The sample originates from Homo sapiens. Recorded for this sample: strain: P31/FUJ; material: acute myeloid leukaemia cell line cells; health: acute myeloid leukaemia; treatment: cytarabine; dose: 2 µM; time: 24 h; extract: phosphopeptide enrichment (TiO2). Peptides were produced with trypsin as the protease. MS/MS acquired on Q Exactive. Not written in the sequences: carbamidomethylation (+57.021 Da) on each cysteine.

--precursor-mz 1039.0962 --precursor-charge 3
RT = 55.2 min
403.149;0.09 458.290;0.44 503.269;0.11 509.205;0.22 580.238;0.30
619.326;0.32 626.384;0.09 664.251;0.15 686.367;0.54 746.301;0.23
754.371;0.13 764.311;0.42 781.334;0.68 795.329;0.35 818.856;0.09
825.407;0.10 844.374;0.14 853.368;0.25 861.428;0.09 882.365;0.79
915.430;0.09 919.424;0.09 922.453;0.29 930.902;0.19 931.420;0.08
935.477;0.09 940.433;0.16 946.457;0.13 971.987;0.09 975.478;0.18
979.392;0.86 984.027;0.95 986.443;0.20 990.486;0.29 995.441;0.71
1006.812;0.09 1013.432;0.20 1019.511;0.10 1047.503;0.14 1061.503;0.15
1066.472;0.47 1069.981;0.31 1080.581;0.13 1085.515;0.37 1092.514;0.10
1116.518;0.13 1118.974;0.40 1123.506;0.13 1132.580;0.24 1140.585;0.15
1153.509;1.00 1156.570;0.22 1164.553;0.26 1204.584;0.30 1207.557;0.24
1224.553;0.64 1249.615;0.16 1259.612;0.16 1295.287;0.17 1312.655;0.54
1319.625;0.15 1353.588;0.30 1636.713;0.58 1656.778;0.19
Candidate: TSTYDNVPS[Phospho]LPGS[Phospho]PGEEASALSSQACDSK
Confidence in the match: fairly high
PTMs: phosphorylation on S9 and phosphorylation on S13
Molecular formula: C121H193N33O57P2S
Theoretical neutral mass: 3114.2414 Da
Matched intensity: 46%
Backbone bonds with an ion: 12 of 28
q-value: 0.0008
Source protein: Rho GTPase-activating protein 25 (ARHGAP25, P42331)
Protein positions: 499-527
Neutral mass: 3114.267 Da
Ion assignments:
403.149;0.09(unknown) 458.290;0.44(unknown) 503.269;0.11(unknown) 509.205;0.22(y4) 580.238;0.30(y5)
619.326;0.32(unknown) 626.384;0.09(unknown) 664.251;0.15(b6-H2O) 686.367;0.54(unknown) 746.301;0.23(unknown)
754.371;0.13(unknown) 764.311;0.42(b7-NH3) 781.334;0.68(b7) 795.329;0.35(y7) 818.856;0.09(y16^2)
825.407;0.10(unknown) 844.374;0.14(unknown) 853.368;0.25(y17-H3PO4^2) 861.428;0.09(unknown) 882.365;0.79(y8)
915.430;0.09(unknown) 919.424;0.09(unknown) 922.453;0.29(unknown) 930.902;0.19(unknown) 931.420;0.08(unknown)
935.477;0.09(unknown) 940.433;0.16(unknown) 946.457;0.13(unknown) 971.987;0.09(unknown) 975.478;0.18(unknown)
979.392;0.86(y19^2) 984.027;0.95(unknown) 986.443;0.20(unknown) 990.486;0.29(unknown) 995.441;0.71(y9)
1006.812;0.09(unknown) 1013.432;0.20(unknown) 1019.511;0.10(unknown) 1047.503;0.14(unknown) 1061.503;0.15(unknown)
1066.472;0.47(y10) 1069.981;0.31(unknown) 1080.581;0.13(unknown) 1085.515;0.37(unknown) 1092.514;0.10(unknown)
1116.518;0.13(unknown) 1118.974;0.40(y22-H3PO4^2) 1123.506;0.13(unknown) 1132.580;0.24(unknown) 1140.585;0.15(unknown)
1153.509;1.00(y11) 1156.570;0.22(unknown) 1164.553;0.26(unknown) 1204.584;0.30(unknown) 1207.557;0.24(unknown)
1224.553;0.64(y12) 1249.615;0.16(unknown) 1259.612;0.16(unknown) 1295.287;0.17(unknown) 1312.655;0.54(unknown)
1319.625;0.15(unknown) 1353.588;0.30(y13) 1636.713;0.58(y16) 1656.778;0.19(unknown)